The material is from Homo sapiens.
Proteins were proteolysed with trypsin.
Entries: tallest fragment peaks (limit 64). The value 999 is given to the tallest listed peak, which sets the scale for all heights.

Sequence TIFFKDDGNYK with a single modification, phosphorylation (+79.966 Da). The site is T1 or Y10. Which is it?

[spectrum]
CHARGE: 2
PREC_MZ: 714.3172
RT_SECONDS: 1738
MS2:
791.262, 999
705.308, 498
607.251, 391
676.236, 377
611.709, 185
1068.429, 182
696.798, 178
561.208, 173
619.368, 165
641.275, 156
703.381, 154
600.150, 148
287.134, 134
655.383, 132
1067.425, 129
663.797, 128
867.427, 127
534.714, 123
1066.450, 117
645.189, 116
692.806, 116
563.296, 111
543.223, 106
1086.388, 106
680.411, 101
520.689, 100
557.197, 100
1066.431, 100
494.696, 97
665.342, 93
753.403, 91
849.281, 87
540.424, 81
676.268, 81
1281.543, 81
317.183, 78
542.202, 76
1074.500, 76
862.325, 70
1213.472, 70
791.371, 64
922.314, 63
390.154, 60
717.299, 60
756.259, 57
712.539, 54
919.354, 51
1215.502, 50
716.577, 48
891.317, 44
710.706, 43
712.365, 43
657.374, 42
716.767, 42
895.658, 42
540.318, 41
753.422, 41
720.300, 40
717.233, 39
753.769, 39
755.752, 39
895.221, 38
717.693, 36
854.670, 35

So it is Y10: TIFFKDDGNY(+79.97)K. A fit to y9++ at 607.251, y5 at 676.236 and y6 at 791.262 is obtained with Y10 and not with T1.

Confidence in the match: 99%
Fragment ions: y6 at 791.262, prec-H2O++ at 705.308, y9++ at 607.251, y5 at 676.236, y4 at 561.208, b5-H2O at 619.368, b10++ at 641.275, y10++ at 663.797, b7 at 867.427, y8 at 1066.431, b10 at 1281.543, y9 at 1213.472, y7 at 919.354